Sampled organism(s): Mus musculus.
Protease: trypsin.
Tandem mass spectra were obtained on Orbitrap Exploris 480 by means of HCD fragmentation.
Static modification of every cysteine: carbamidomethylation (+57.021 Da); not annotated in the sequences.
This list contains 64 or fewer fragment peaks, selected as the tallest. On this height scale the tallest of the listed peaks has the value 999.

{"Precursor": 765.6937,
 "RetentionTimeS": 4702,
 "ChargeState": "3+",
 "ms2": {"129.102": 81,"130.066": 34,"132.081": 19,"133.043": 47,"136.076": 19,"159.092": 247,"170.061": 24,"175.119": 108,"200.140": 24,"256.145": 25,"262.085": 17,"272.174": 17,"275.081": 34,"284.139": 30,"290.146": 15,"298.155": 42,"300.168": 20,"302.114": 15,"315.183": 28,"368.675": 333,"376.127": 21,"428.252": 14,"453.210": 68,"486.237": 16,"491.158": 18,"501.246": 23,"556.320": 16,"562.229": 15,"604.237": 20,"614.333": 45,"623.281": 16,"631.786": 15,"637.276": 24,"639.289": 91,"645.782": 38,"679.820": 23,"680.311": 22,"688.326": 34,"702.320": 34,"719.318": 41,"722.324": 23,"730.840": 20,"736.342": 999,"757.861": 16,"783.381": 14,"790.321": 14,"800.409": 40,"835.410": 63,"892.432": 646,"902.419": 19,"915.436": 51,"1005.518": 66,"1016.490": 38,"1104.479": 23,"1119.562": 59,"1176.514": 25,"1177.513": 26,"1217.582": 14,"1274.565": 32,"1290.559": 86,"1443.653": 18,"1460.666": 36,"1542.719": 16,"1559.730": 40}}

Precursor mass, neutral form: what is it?
2294.059 Da, from (m/z − 1.00728) × 3.

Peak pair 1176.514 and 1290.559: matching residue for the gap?
The separation is 114.045, consistent with asparagine (N) at residue mass 114.043.

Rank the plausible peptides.
1) WKGELWDTCNIGVPWYDR, probability 99%

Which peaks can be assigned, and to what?
133.04 → imm. C(cam)
136.08 → imm. Y
159.09 → imm. W
175.12 → y1
256.15 → int. PW-CO
262.09 → int. TC
275.08 → int. CN
284.14 → int. PW
290.15 → y2
298.16 → b2-NH3
302.11 → int. WD
315.18 → b2
368.68 → y5++
376.13 → int. TCN
428.25 → int. KGEL
453.21 → y3
486.24 → int. GELW
491.16 → int. DTCN
501.25 → b4
562.23 → int. PWYD
614.33 → b5
631.79 → y10-NH3++
637.28 → b10-NH3++
639.29 → y4
645.78 → b10++
702.32 → b11++
719.32 → y5-NH3
722.32 → b12-NH3++
730.84 → b12++
736.34 → y5
783.38 → b6-NH3
800.41 → b6
835.41 → y6
892.43 → y7
915.44 → b7
1005.52 → y8
1016.49 → b8
1119.56 → y9
1176.51 → b9
1177.51 → b9 13C
1290.56 → b10
1460.67 → b12
1542.72 → b13-NH3
1559.73 → b13

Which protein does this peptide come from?
Glycogen [starch] synthase, muscle (Gys1, Q9Z1E4), residues 129 to 146.

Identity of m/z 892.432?
Peak at m/z 892.432, assigned y7: the last 7 residues (GVPWYDR), charge 1+.

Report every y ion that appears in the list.
y1, y2, y3, y4, y5, y6, y7, y8 and y9.

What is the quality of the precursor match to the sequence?
m/z calculated: 765.6932. Resulting error: +0.6 ppm.